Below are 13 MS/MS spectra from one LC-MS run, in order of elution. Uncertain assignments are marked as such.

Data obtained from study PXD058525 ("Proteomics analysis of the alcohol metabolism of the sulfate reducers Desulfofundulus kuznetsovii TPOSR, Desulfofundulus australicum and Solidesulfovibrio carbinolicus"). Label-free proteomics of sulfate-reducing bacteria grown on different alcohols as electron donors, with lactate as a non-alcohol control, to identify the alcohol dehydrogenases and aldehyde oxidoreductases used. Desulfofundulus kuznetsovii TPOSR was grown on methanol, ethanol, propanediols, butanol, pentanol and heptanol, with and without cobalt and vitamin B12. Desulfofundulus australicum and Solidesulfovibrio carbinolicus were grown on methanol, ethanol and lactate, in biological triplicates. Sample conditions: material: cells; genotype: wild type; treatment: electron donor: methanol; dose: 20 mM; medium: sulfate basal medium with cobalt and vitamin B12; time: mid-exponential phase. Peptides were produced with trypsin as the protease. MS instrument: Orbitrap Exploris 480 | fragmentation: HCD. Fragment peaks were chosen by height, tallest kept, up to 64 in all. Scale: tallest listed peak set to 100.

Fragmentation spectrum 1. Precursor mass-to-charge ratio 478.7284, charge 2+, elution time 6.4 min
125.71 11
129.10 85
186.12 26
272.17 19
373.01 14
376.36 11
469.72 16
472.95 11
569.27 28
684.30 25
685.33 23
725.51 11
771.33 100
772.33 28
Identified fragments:
* 186.12 = b2
* 469.72 = prec-18^2
* 569.27 = y5
* 684.30 = y6
* 771.33 = y7
What it could be:
1. GKSDSGYSR, very likely, 90%
Backbone bonds with an ion: 3 of 8 | From protein: Uncharacterized protein (C3Y92_13425, A0A4P6HS49) | Residues the ladder does not order: G1-K2, S5-R9

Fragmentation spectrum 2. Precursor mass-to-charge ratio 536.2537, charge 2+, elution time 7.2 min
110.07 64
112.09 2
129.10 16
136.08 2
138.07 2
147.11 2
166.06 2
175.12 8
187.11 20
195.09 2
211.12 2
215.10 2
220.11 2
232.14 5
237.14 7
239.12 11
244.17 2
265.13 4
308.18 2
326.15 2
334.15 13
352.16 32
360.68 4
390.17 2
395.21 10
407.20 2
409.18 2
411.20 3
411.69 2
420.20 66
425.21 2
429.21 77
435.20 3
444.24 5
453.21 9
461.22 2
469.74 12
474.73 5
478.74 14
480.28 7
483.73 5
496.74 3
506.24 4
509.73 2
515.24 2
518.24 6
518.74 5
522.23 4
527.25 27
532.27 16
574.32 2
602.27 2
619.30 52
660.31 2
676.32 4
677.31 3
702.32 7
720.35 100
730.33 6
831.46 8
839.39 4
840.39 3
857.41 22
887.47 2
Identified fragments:
* 110.07 = imm. H
* 112.09 = imm. R-17
* 136.08 = imm. Y
* 175.12 = y1
* 187.11 = a2
* 211.12 = HT-28 internal
* 215.10 = b2
* 232.14 = y2
* 237.14 = VH internal
* 239.12 = HT internal
* 326.15 = HTS internal
* 334.15 = b3-18
* 352.16 = b3
* 360.68 = y6^2
* 395.21 = y3
* 420.20 = y7-18^2
* 425.21 = a4
* 429.21 = y7^2
* 435.20 = b4-18
* 453.21 = b4
* 469.74 = y8-18^2
* 478.74 = y8^2
* 515.24 = y4-17
* 522.23 = b5-18
* 527.25 = prec-18^2
* 532.27 = y4
* 602.27 = y5-17
* 619.30 = y5
* 677.31 = b6
* 720.35 = y6
* 839.39 = y7-18
* 840.39 = y7-17
* 857.41 = y7
What it could be:
1. DVHTSHYGR, near certain, 99%
Backbone bonds with an ion: 8 of 8 | From protein: DNA-directed RNA polymerase subunit beta (rpoB, A0A4P6HLU9) | Residues the ladder does not order: none

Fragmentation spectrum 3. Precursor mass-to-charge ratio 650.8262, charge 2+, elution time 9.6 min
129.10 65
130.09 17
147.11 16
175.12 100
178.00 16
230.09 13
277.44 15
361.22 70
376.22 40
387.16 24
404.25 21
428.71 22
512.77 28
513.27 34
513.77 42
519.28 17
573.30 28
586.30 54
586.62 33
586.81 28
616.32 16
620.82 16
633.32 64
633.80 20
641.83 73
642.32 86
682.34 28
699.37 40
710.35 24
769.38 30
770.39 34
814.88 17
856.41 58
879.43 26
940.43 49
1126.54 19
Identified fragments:
* 175.12 = y1
* 361.22 = y3
* 512.77 = y9^2
* 513.27 = y9^2 isotope
* 513.77 = y9^2 2nd isotope
* 573.30 = y5
* 586.30 = y10^2
* 641.83 = prec-18^2
* 642.32 = prec-17^2
* 710.35 = y6
* 940.43 = b8
* 1126.54 = b10
What it could be:
1. EFASRHPDSVR, near certain, 99%
Backbone bonds with an ion: 6 of 10 | From protein: Disulfide bond formation protein DsbA (C3Y92_17285, A0A4P6HRN0) | Residues the ladder does not order: A3-R5, P7-D8, S9-V10

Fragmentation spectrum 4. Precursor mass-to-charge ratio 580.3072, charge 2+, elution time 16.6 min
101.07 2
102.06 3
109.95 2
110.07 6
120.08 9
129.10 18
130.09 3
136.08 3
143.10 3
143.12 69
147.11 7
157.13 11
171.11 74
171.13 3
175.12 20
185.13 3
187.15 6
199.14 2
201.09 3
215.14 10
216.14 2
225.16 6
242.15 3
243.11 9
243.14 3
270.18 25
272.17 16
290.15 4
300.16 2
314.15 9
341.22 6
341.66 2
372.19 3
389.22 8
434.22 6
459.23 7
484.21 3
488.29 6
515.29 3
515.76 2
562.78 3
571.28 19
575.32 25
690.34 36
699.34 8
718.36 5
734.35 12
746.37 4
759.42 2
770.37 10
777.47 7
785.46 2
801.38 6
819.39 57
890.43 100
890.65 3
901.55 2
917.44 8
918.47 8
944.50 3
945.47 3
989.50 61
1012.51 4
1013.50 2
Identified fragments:
* 102.06 = imm. E
* 143.12 = a2
* 171.11 = b2
* 175.12 = y1
* 199.14 = VV internal
* 201.09 = AE internal
* 270.18 = b3
* 290.15 = y2
* 300.16 = VAE internal
* 341.22 = b4
* 372.19 = y3-17
* 389.22 = y3
* 488.29 = y4
* 575.32 = y5
* 690.34 = y6
* 801.38 = y7-18
* 819.39 = y7
* 890.43 = y8
* 989.50 = y9
What it could be:
1. AVVAEDSVVDR, near certain, 99%
Backbone bonds with an ion: 9 of 10 | From protein: Acyl-CoA synthetase (C3Y92_09050, A0A4P6HLD0) | Residues the ladder does not order: A1-V2

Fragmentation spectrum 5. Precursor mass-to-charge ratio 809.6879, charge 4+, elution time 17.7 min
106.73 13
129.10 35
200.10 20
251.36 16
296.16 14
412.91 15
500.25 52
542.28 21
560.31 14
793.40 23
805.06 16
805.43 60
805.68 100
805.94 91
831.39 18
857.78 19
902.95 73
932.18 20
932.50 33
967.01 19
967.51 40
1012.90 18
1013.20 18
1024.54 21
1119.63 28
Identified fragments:
* 200.10 = b2
* 296.16 = b3-17
* 500.25 = y10^2
* 560.31 = b11^2
* 805.43 = prec-17^4
* 805.68 = prec-17^4 isotope
* 831.39 = y8
* 902.95 = y18^2
* 932.18 = y28^3
* 967.01 = y19^2
* 967.51 = y19^2 isotope
* 1012.90 = y30^3
* 1119.63 = b11
What it could be:
1. QALEPKPAVNAAIKPPRSEPAAPASESGQAPR, toss-up, 60%

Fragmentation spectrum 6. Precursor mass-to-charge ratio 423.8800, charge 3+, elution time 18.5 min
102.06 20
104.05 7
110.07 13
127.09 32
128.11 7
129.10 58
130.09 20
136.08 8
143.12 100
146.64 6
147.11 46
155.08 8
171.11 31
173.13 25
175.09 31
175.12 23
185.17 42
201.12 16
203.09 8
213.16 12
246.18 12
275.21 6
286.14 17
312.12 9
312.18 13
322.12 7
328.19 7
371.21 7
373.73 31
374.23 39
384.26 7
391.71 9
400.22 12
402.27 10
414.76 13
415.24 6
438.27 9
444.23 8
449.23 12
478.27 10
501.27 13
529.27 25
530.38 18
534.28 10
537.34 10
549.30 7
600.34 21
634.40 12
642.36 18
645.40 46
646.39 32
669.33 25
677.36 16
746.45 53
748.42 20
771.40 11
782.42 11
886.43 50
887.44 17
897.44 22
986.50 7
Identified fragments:
* 104.05 = imm. M
* 110.07 = imm. H
* 136.08 = imm. Y
* 175.09 = a2
* 175.12 = y1
* 203.09 = b2
* 312.18 = y2
* 391.71 = y6^2
* 449.23 = y3
* 534.28 = y9^2
* 669.33 = y5
* 782.42 = y6
* 897.44 = y7
What it could be:
1. AMGIDIGYHHR, near certain, 99%
Backbone bonds with an ion: 7 of 10 | From protein: Multifunctional fusion protein (nuoD, A0A4P6I389) | Residues the ladder does not order: A1-M2, G3-I4, G7-Y8
Likely interfering peptide: AVIVDEIGTHSK, charge 3, m/z 423.57; its peaks: y1 147.11, b2 171.11, y3 371.21, y5 529.27, y6 642.36, y7 771.40, y8 886.43

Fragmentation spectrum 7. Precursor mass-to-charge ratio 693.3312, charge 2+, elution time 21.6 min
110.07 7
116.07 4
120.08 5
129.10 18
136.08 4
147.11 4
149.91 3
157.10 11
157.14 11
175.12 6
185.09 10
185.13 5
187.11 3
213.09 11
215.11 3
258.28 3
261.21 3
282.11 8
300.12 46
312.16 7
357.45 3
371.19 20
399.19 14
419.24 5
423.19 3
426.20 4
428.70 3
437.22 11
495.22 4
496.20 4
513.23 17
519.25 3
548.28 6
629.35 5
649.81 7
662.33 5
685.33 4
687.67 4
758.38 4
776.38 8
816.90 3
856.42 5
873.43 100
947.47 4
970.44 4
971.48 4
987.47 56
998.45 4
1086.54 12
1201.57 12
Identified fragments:
* 116.07 = y1
* 120.08 = imm. F
* 157.10 = a2
* 185.09 = b2
* 187.11 = DV-28 internal
* 213.09 = PD internal
* 215.11 = DV internal
* 282.11 = b3-18
* 300.12 = b3
* 312.16 = PDV internal
* 371.19 = a4
* 399.19 = b4
* 419.24 = y3
* 426.20 = PDVN internal
* 428.70 = y7-17^2
* 437.22 = y7^2
* 495.22 = b5-18
* 496.20 = b5-17
* 513.23 = b5
* 548.28 = y4
* 649.81 = y11^2
* 662.33 = y5
* 776.38 = y6
* 873.43 = y7
* 970.44 = y8-17
* 987.47 = y8
* 1086.54 = y9
* 1201.57 = y10
What it could be:
1. SPDVNPNNERFP, near certain, 99%
Backbone bonds with an ion: 10 of 11 | From protein: CDP-glycerol--poly(Glycerophosphate) glycerophosphotransferase (C3Y92_20500, A0A4P6HSG8) | Residues the ladder does not order: R10-F11

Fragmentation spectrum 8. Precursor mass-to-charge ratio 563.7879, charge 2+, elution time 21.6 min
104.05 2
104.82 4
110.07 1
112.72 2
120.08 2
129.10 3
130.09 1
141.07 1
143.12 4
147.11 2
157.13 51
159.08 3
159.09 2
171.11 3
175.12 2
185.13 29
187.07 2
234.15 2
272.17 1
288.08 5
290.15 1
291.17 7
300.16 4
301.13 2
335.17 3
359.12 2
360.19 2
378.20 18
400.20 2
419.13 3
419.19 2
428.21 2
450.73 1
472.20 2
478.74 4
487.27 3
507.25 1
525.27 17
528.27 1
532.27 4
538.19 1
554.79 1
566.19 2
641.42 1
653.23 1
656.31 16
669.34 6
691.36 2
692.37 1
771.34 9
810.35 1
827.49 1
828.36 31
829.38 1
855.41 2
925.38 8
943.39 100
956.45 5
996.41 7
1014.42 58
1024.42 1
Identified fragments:
* 110.07 = imm. H
* 143.12 = a2
* 159.09 = imm. W
* 171.11 = b2
* 175.12 = y1
* 290.15 = y2
* 335.17 = y5^2
* 419.19 = y3
* 428.21 = y6^2
* 478.74 = y7^2
* 528.27 = y8^2
* 532.27 = y4
* 669.34 = y5
* 855.41 = y6
* 956.45 = y7
What it could be:
1. AVTWHLEDR, very likely, 90%
Backbone bonds with an ion: 8 of 8 | From protein: Formyltetrahydrofolate deformylase (purU, A0A4P6HQM3) | Residues the ladder does not order: none
Likely interfering peptide: LADGDMFSGSK, charge 2, m/z 564.26; its peaks: y1 147.11, b2 185.13, y2 234.15, y3 291.17, b3 300.16, y4 378.20, b5 472.20, y5 525.27, y6 656.31, y7 771.34, y8 828.36, y9 943.39, y10 1014.42

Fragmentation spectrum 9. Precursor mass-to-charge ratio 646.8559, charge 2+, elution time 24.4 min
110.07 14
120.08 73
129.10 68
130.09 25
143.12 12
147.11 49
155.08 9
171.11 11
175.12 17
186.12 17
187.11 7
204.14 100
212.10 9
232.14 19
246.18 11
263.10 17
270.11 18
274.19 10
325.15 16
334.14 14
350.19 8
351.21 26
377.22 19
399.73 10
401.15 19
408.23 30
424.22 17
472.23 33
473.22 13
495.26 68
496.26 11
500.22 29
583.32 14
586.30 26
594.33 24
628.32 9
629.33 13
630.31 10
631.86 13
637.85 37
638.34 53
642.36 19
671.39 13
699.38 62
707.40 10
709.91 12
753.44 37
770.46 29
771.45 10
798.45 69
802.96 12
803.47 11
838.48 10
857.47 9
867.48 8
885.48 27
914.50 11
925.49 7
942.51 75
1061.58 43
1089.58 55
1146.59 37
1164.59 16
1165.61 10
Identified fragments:
* 120.08 = imm. F
* 129.10 = y1-18
* 130.09 = y1-17
* 147.11 = y1
* 186.12 = y2-18
* 187.11 = y2-17
* 204.14 = y2
* 350.19 = b6^2
* 351.21 = y3
* 399.73 = b7^2
* 408.23 = y4
* 495.26 = y5
* 586.30 = b5
* 594.33 = y6
* 637.85 = prec-18^2
* 638.34 = prec-17^2
* 671.39 = a6
* 699.38 = b6
* 707.40 = y7
* 770.46 = a7
* 798.45 = b7
* 803.47 = y8-17
* 867.48 = b8-18
* 885.48 = b8
* 925.49 = b9-17
* 942.51 = b9
* 1061.58 = a10
* 1089.58 = b10
* 1146.59 = b11
What it could be:
1. RDNSLLVSGFGK, near certain, 99%
Backbone bonds with an ion: 7 of 11 | From protein: Integration host factor subunit alpha (C3Y92_00740, A0A4P6HFG9) | Residues the ladder does not order: R1-L5

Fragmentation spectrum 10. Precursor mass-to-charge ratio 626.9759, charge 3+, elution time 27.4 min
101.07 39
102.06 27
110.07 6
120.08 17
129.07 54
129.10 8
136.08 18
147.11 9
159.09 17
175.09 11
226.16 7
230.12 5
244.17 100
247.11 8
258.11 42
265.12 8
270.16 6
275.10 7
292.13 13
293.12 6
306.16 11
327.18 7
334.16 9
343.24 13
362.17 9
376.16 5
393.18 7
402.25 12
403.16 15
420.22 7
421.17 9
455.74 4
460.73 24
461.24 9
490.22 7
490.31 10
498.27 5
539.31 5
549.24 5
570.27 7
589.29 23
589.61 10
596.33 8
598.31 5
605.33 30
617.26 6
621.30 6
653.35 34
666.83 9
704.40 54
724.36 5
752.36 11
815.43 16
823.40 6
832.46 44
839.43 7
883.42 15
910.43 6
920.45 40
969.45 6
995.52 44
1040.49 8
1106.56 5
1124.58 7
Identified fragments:
* 110.07 = imm. H
* 120.08 = imm. F
* 159.09 = imm. W
* 270.16 = y5^2
* 327.18 = y7^2
* 362.17 = b7-18^2
* 402.25 = y4
* 420.22 = y8^2
* 455.74 = y9^2
* 539.31 = y5
* 570.27 = y16^3
* 596.33 = y6
* 598.31 = y12^2
* 621.30 = prec-17^3
* 653.35 = y7
* 666.83 = y13^2
* 839.43 = y8
* 883.42 = y17^2
* 969.45 = b9
* 1040.49 = b10
What it could be:
1. IGFDNHGLDAWGGHGGIR, near certain, 99%
Backbone bonds with an ion: 10 of 17 | From protein: Outer membrane protein beta-barrel domain-containing protein (C3Y92_14980, A0A4P6I3J0) | Residues the ladder does not order: F3-N5, G7-D9, G15-R18
Likely interfering peptide: GAEYQVDFVPK, charge 2, m/z 626.82; its peaks: b2 129.07, y1 147.11, y2 244.17, b3 258.11, y3 343.24, b4 421.17, b5 549.24, y5 605.33, y6 704.40, y7 832.46, y8 995.52

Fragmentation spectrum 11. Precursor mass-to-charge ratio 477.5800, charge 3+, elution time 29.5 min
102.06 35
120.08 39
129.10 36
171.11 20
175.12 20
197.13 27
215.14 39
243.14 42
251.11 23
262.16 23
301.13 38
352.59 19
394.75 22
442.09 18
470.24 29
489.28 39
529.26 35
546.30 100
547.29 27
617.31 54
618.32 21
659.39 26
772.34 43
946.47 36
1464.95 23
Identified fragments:
* 102.06 = imm. E
* 175.12 = y1
* 262.16 = y2
* 301.13 = b2
* 489.28 = y4
* 546.30 = y5
* 659.39 = y6
* 772.34 = b6
What it could be:
1. YHWGEVLGNISR, near certain, 99%
Backbone bonds with an ion: 6 of 11 | From protein: Cobyrinic acid a,c-diamide synthase (C3Y92_04990, A0A4P6HHN0) | Residues the ladder does not order: Y1-H2, W3-V6, N9-I10

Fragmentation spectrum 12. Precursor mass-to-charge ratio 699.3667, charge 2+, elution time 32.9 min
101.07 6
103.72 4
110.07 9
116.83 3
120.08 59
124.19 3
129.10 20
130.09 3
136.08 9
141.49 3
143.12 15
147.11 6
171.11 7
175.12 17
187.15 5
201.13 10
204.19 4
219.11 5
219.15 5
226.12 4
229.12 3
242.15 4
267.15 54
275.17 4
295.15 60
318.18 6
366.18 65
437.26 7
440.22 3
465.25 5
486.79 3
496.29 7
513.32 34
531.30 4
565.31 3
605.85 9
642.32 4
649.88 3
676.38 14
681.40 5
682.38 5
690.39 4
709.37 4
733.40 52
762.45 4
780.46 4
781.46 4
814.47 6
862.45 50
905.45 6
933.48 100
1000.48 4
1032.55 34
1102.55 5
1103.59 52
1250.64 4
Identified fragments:
* 101.07 = imm. Q
* 120.08 = imm. F
* 136.08 = imm. Y
* 143.12 = AV-28 internal
* 171.11 = AV internal
* 175.12 = y1
* 219.11 = FA internal
* 226.12 = PQ internal
* 242.15 = QL internal
* 267.15 = a2
* 295.15 = b2
* 318.18 = FAV internal
* 366.18 = b3
* 437.26 = a4
* 465.25 = b4
* 496.29 = y4-17
* 513.32 = y4
* 676.38 = y5
* 733.40 = y6
* 862.45 = y7
* 933.48 = y8
* 1032.55 = y9
* 1103.59 = y10
What it could be:
1. FFAVAEGYPQLR, near certain, 99%
Backbone bonds with an ion: 8 of 11 | From protein: LemA family protein (C3Y92_09785, A0A4P6HQI8) | Residues the ladder does not order: P9-L11

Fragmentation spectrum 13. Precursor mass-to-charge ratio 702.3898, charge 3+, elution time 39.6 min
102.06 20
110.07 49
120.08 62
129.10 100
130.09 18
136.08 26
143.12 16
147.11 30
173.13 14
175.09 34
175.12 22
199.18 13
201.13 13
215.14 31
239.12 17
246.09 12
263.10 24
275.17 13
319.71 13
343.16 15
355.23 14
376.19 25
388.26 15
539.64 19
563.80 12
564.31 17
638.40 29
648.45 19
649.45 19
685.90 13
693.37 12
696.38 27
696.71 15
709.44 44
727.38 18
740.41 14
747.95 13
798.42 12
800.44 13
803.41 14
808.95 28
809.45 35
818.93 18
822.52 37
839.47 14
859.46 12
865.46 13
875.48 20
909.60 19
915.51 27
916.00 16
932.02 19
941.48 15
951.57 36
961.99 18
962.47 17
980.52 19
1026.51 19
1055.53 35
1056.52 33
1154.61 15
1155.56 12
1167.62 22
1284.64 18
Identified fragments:
* 102.06 = imm. E
* 110.07 = imm. H
* 120.08 = imm. F
* 129.10 = y1-18
* 130.09 = y1-17
* 147.11 = y1
* 173.13 = TV-28 internal
* 201.13 = TV internal
* 239.12 = HT internal
* 263.10 = b2
* 275.17 = y2
* 319.71 = y5^2
* 355.23 = y6^2
* 376.19 = b3
* 388.26 = y3
* 638.40 = y5
* 696.38 = prec-18^3
* 696.71 = prec-17^3
* 709.44 = y6
* 727.38 = b6
* 740.41 = y13^2
* 800.44 = y14-17^2
* 808.95 = y14^2
* 809.45 = y14^2 isotope
* 822.52 = y7
* 859.46 = b15^2
* 916.00 = b16^2
* 941.48 = b8
* 951.57 = y8
* 1055.53 = b9
* 1154.61 = b10
What it could be:
1. FDLIHTVDNVELAHILQK, near certain, 99%
Backbone bonds with an ion: 14 of 17 | From protein: Pyridoxal phosphate homeostasis protein (C3Y92_19875, A0A4P6HRQ2) | Residues the ladder does not order: F1-D2, V7-D8, H14-I15